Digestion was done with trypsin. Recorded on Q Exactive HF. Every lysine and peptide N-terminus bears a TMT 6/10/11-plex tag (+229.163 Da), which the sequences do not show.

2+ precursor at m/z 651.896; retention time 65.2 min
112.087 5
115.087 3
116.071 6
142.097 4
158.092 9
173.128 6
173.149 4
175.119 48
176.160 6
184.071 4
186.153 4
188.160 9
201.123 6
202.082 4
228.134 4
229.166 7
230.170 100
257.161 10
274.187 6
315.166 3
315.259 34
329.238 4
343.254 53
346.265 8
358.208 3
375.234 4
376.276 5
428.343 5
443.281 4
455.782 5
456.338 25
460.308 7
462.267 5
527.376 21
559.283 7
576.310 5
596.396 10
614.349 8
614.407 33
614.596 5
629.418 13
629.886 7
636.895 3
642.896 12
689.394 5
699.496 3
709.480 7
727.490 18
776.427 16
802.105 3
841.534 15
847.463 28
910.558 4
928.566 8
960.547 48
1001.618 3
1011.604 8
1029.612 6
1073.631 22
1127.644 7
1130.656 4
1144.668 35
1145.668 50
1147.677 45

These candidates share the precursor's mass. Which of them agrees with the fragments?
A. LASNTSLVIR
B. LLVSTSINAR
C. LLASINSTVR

LLASINSTVR, choice C. Count the b and y ions that match: 3 for A, 5 for B and 17 for C.

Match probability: 99%
Peaks accounted for: 112.087 immonium R-NH3 | 158.092 y1-NH3 | 173.128 int(SI-CO) | 175.119 y1 | 184.071 int(NS-H2O) | 201.123 int(SI) | 202.082 int(NS) | 228.134 int(IN) | 230.170 intact tag | 257.161 y2-NH3 | 274.187 y2 | 315.166 int(SIN) | 315.259 a1 | 343.254 b1 | 358.208 y3-NH3 | 375.234 y3 | 428.343 a2 | 456.338 b2 | 462.267 y4 | 527.376 b3 | 559.283 y5-NH3 | 576.310 y5 | 596.396 b4-H2O | 614.407 b4 | 642.896 parent-H2O++ | 689.394 y6 | 699.496 a5 | 709.480 b5-H2O | 727.490 b5 | 776.427 y7 | 841.534 b6 | 847.463 y8 | 910.558 b7-H2O | 928.566 b7 | 960.547 y9 | 1001.618 a8 | 1011.604 b8-H2O | 1029.612 b8